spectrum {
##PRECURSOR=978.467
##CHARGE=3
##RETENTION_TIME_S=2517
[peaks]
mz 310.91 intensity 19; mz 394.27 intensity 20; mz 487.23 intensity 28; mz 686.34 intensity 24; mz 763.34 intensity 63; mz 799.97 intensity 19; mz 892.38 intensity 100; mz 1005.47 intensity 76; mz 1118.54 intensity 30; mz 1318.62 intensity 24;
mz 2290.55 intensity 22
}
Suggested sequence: IVC(cam)TLGPASQSQEMLEALLEN(deam)GMDVAR, probability 0.55 or other, probability 0.45
Observed mass: 2932.379 Da
Peak labels:
- 763.34: y7
- 892.38: y8
- 1005.47: y9
- 1118.54: y10
- 1318.62: y12

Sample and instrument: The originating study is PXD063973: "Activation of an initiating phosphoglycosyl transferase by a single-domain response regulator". This sample is of Myxococcus xanthus DK 1622 origin. Conditions of this sample: strain: DK1622 background; material: cells. Digest: trypsin. Run on Orbitrap Exploris 480, fragmented with HCD.